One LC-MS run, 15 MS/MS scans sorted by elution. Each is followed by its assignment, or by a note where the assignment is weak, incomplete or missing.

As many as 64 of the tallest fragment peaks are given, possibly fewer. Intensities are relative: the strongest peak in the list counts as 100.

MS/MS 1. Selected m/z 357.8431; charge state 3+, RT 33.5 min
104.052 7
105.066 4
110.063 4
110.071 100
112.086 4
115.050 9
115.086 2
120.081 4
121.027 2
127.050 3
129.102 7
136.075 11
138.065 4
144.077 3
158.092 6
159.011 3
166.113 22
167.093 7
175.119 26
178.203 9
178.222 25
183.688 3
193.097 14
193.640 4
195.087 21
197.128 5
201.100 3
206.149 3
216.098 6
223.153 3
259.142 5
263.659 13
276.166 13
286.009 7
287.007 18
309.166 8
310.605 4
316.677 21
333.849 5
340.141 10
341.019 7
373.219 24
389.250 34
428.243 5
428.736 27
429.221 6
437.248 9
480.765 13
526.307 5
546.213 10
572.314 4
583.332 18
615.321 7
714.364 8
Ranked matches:
- HGYMGHLTR [very strong, 99%]
Error: -0.5 ppm
Backbone bonds with an ion: 7 of 8
Protein's organism: Homo sapiens
Residues the ladder does not order: H1-G2
Peaks accounted for: 175.119 (y1); 276.166 (y2); 389.250 (y3); 526.307 (y4); 263.659 (y4²⁺); 583.332 (y5); 714.364 (y6); 195.087 (b2); 546.213 (b5); 158.092 (y1-NH3); 259.142 (y2-NH3); 340.141 (b3-H2O); 167.093 (a2); 104.052 (imm. M); 110.071 (imm. H); 112.086 (imm. R-NH3); 136.075 (imm. Y)

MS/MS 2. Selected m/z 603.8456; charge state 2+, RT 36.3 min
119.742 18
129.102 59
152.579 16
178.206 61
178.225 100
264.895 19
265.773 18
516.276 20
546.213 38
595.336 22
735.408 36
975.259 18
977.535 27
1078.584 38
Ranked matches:
- KTELGAK(gg)AFK [moderate, 80%]
- KTELGAKAFK(gg) [very weak, 10%]
Localization is not certain.
Protein's organism: Homo sapiens
Peaks accounted for (top candidate): 735.408 (y6); 977.535 (y8); 1078.584 (y9); 129.102 (y1-H2O); 595.336 (precursor-NH3²⁺)

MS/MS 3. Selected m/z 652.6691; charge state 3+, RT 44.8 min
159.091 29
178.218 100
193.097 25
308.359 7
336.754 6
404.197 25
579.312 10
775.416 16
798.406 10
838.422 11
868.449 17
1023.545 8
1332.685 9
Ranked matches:
- GYWGNK(gg)IGKPHTVPC(cam)K [moderate, 80%]
- GYWGNKIGK(gg)PHTVPC(cam)K [very weak, 10%]
Localization is not certain.
Protein's organism: Homo sapiens
Peaks accounted for (top candidate): 404.197 (y3); 838.422 (y7); 1023.545 (y9); 775.416 (y13²⁺); 868.449 (y14²⁺); 193.097 (a2); 159.091 (imm. W)

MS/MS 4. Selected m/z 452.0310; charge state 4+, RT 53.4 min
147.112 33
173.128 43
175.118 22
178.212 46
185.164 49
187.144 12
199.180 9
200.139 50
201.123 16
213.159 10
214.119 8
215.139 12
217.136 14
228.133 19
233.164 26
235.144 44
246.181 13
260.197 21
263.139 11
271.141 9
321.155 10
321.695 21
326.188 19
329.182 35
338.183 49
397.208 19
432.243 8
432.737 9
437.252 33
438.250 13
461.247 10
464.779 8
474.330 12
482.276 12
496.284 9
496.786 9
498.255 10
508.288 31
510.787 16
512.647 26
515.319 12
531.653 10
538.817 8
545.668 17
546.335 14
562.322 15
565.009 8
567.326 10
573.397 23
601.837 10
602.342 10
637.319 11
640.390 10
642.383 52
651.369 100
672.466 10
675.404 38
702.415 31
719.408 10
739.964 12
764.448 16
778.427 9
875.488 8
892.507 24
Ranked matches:
- IVKANK(gg)LDHVVTIIK [moderate, 70%]
- IVK(gg)ANKLDHVVTIIK [very weak, 30%]
Localization is not certain.
Protein's organism: Homo sapiens
Peaks accounted for (top candidate): 147.112 (y1); 260.197 (y2); 187.144 (y3²⁺); 474.330 (y4); 573.397 (y5); 672.466 (y6); 640.390 (y10²⁺); 531.653 (y13³⁺); 213.159 (b2); 567.326 (b9²⁺); 764.448 (b13-H2O²⁺); 185.164 (a2)

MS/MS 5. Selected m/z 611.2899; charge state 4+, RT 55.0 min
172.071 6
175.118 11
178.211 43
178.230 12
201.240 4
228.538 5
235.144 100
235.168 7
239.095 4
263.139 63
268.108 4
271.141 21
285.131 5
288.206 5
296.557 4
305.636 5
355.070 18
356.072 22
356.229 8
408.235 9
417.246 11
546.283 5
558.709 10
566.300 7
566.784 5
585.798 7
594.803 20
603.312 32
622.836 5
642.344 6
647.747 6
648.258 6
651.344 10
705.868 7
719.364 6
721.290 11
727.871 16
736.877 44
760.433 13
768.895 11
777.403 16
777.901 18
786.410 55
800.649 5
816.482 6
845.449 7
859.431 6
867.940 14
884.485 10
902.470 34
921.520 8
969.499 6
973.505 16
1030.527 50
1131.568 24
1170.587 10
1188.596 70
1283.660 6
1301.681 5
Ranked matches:
- FHM(ox)DSETHDPIDLQTK(gg)ELR [strong, 90%]
Error: +1.0 ppm
Backbone bonds with an ion: 7 of 18
Protein's organism: Homo sapiens
Residues the ladder does not order: F1-H2, M3-D9, P10-D12, L13-Q14, T15-K16
Peaks accounted for: 175.118 (y1); 288.206 (y2); 417.246 (y3); 760.433 (y5); 285.131 (b2); 558.709 (b9²⁺); 721.290 (b12²⁺)

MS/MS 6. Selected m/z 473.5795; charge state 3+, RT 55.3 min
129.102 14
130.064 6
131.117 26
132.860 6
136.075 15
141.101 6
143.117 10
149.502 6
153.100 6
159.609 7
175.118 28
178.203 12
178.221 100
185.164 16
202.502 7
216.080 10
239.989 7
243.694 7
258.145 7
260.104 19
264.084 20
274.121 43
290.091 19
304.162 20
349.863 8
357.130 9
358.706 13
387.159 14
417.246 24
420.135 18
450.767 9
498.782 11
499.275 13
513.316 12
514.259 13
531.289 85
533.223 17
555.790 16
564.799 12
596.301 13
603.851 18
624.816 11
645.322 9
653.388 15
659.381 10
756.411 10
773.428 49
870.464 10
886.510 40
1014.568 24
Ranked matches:
- LC(cam)MQIK(gg)NLER [very strong, 99%]
Error: -0.2 ppm
Backbone bonds with an ion: 8 of 9
Protein's organism: Homo sapiens
Residues the ladder does not order: L1-C2
Peaks accounted for: 175.118 (y1); 304.162 (y2); 417.246 (y3); 531.289 (y4); 773.428 (y5); 886.510 (y6); 1014.568 (y7); 274.121 (b2); 533.223 (b4); 514.259 (y4-NH3); 498.782 (y7-H2O²⁺); 499.275 (y7-NH3²⁺); 564.799 (y8-NH3²⁺); 260.104 (internal MQ); 420.135 (internal C(cam)MQ)

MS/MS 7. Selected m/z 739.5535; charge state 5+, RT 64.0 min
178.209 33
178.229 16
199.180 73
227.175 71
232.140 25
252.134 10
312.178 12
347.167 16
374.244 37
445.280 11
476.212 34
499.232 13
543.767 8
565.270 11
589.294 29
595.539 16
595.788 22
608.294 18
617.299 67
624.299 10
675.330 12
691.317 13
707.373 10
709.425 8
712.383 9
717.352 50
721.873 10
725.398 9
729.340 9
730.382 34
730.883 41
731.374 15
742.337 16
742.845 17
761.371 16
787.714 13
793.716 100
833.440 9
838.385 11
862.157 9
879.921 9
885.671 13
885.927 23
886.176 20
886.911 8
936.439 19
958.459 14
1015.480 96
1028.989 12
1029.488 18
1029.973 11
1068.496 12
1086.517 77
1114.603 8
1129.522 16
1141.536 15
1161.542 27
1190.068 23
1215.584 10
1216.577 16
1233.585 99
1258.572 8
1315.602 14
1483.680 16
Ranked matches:
- GPPPEYPFK(gg)GMPPQSVVC(cam)KPQEPGHFYSEHR [strong, 90%]
Error: +0.5 ppm
Backbone bonds with an ion: 11 of 30
Protein's organism: Homo sapiens
Residues the ladder does not order: G1-P3, P4-M11, P13-Q14, S15-V16, V17-K19, P20-Q21, P23-H25, Y27-E29, H30-R31
Peaks accounted for: 312.178 (y2); 691.317 (y5); 838.385 (y6); 1129.522 (y9); 565.270 (y9²⁺); 1258.572 (y10); 1483.680 (y12); 742.337 (y12²⁺); 624.299 (y15³⁺); 1028.989 (y17²⁺); 1141.536 (y19²⁺); 761.371 (y19³⁺); 1190.068 (y20²⁺); 793.716 (y20³⁺); 252.134 (b3); 1315.602 (b11); 742.845 (y12²⁺ isotope); 1029.488 (y17²⁺ isotope)

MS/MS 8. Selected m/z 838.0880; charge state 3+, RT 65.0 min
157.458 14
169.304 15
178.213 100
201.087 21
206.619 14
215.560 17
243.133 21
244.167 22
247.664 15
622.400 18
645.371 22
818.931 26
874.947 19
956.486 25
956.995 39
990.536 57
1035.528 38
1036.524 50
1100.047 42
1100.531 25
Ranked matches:
- EAIEGTYIDKK(gg)C(cam)PFTGNVSIR [weak, 55%]
- EAIEGTYIDK(gg)KC(cam)PFTGNVSIR [very weak, 35%]
Localization is not certain.
Protein's organism: Homo sapiens
Peaks accounted for (top candidate): 645.371 (y6); 990.536 (y9); 874.947 (y14²⁺); 956.486 (y15²⁺); 1035.528 (y17²⁺); 1100.047 (y18²⁺); 201.087 (b2); 956.995 (y15²⁺ isotope)

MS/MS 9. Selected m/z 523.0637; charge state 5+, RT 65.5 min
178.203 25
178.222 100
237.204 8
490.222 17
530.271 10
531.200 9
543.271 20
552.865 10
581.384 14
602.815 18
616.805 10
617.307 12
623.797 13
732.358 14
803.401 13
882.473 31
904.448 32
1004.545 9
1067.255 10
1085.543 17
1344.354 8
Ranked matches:
- DKVAGHSLGYGFVNYVTAK(gg)DAER [strong, 90%]
Error: -0.2 ppm
Backbone bonds with an ion: 6 of 22
Protein's organism: Homo sapiens
Residues the ladder does not order: D1-G11, V13-V16, D20-R23
Peaks accounted for: 490.222 (y4); 732.358 (y5); 803.401 (y6); 904.448 (y7); 1085.543 (b11); 543.271 (b11²⁺); 616.805 (b12²⁺); 617.307 (b12²⁺ isotope)

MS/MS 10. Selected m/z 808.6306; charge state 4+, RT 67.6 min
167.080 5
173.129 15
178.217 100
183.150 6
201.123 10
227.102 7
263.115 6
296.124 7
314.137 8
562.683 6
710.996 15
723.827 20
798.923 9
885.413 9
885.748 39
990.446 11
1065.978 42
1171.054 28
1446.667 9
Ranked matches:
- SLFTEPSEPLPEESK(gg)PVEMPFHHC(cam)HR [weak, 60%]
Peaks accounted for: 990.446 (y7); 1446.667 (y11); 723.827 (y11²⁺); 1065.978 (y16²⁺); 710.996 (y16³⁺); 1171.054 (y18²⁺); 885.413 (y21³⁺); 201.123 (b2); 173.129 (a2); 227.102 (internal EP); 296.124 (internal EPS-H2O); 314.137 (internal EPS)

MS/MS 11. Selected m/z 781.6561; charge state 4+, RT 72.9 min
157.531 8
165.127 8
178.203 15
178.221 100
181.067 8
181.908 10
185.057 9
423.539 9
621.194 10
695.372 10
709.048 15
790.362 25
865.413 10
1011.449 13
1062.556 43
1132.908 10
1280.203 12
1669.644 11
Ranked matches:
- LPDDTTFPLPPPRPK(gg)NVIFEDEEKSK [weak, 55%]
Peaks accounted for: 1011.449 (y8); 1062.556 (y17²⁺); 790.362 (b7)

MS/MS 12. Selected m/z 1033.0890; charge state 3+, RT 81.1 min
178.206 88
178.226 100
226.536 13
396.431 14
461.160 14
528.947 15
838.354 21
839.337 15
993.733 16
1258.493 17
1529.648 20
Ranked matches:
- PNQGEDC(cam)YFFFYSTC(cam)TK(gg)GDSC(cam)PFR [weak, 60%]
Peaks accounted for: 838.354 (y7); 1529.648 (y12); 1258.493 (b10)

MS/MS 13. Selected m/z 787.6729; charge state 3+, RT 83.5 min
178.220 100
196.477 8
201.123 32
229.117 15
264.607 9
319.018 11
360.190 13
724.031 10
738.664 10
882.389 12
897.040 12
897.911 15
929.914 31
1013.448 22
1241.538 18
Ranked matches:
- VENC(cam)PDELYDIMK(gg)M(ox)C(cam)WK [strong, 85%]
Error: +1.0 ppm
Backbone bonds with an ion: 4 of 16
Protein's organism: Homo sapiens
Residues the ladder does not order: V1-E2, N3-C4, P5-Y9, D10-M12, K13-K17
Peaks accounted for: 882.389 (y5); 1241.538 (y8); 929.914 (y13²⁺); 229.117 (b2); 897.911 (y13-CH4SO²⁺); 201.123 (a2)

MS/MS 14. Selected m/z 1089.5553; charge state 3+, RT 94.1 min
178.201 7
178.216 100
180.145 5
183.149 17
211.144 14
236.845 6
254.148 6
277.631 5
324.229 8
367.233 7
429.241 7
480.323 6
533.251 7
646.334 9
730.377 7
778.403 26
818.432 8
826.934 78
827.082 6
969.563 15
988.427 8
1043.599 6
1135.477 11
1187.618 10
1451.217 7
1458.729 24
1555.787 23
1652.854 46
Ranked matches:
- GVPIIFADELDDSK(gg)PPPSSSMPLILQEEK [strong, 90%]
Error: +0.4 ppm
Backbone bonds with an ion: 10 of 28
Protein's organism: Homo sapiens
Residues the ladder does not order: G1-P3, F6-K14, P17-S19, S20-M21, P22-I24, Q26-K29
Peaks accounted for: 533.251 (y4); 646.334 (y5); 969.563 (y8); 1187.618 (y10); 1458.729 (y13); 1555.787 (y14); 778.403 (y14²⁺); 1652.854 (y15); 826.934 (y15²⁺); 254.148 (b3); 367.233 (b4); 480.323 (b5); 818.432 (y15-NH3²⁺); 183.149 (internal PI-CO); 211.144 (internal PI); 324.229 (internal PII)

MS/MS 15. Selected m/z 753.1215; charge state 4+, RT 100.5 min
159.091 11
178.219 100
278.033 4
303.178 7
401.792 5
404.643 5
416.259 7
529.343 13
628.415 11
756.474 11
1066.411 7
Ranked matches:
- QYTSLLGK(gg)MNSEEEDEVWQVIIGAR [weak, 60%]
Peaks accounted for: 303.178 (y3); 416.259 (y4); 529.343 (y5); 628.415 (y6); 756.474 (y7); 159.091 (imm. W)

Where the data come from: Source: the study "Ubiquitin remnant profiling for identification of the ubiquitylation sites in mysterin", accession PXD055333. Species of origin: Homo sapiens. HEK293T lysates trypsin-digested; K-ε-GG ubiquitin remnant peptides enriched (PTMScan kit); EASY-nLC 1200 C18 120-min gradient; Orbitrap Fusion Lumos DDA, HCD 30%. Experimental condition: strain: HEK293T; material: cells; genotype: mysterin ATPase mutant (K2426A/K2775A) overexpression; extract: K-ε-GG ubiquitin remnant peptide enrichment. Protease for the digest: trypsin. Fragmentation: HCD; instrument: Orbitrap Fusion Lumos.